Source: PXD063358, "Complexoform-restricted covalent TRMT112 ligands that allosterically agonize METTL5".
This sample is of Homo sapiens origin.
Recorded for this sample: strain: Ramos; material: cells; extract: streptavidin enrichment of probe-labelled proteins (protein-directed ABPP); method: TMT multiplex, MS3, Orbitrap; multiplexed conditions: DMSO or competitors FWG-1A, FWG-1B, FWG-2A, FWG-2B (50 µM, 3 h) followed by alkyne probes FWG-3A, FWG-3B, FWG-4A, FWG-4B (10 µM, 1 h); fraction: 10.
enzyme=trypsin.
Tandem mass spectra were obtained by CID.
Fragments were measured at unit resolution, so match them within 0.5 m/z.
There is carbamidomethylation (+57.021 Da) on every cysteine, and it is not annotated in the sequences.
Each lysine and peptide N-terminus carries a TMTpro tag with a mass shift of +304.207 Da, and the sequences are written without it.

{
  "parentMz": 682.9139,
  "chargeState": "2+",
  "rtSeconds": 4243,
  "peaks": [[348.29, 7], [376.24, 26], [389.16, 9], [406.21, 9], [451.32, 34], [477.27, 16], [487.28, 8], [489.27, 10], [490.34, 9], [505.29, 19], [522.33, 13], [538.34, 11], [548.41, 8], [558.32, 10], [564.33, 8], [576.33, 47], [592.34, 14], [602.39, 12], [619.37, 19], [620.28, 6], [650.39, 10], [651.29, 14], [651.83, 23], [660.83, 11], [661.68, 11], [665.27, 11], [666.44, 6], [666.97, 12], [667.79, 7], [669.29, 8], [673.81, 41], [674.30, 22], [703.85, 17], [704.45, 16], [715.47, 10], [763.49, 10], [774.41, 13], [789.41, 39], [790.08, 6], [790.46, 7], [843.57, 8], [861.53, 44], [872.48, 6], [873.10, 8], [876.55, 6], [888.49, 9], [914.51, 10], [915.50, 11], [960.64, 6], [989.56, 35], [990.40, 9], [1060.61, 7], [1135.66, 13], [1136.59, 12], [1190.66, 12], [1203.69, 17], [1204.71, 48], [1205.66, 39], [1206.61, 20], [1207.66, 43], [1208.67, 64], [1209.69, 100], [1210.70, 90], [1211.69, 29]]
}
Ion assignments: 576.33 = b3; 673.81 = precursor-H2O++; 789.41 = y6; 989.56 = y8; 376.24 = b1; 477.27 = b2; 1190.66 = b8; 558.32 = b3-H2O; 888.49 = y7; 990.40 = y8 M+1; 548.41 = a3; 348.29 = a1; 1060.61 = b7-NH3
Likeliest peptide: ATVPYQLLR (probable)
PTMs: only the fixed ones
Formula: C57[13C]7H106N14[15N]2O16
Bonds covered: 4 of 8
Source protein: Glucocorticoid-induced transcript 1 protein (GLCCI1, Q86VQ1)
Location: 66-74
Precursor neutral mass: 1363.813 Da
Order not shown by the fragments: P4-L8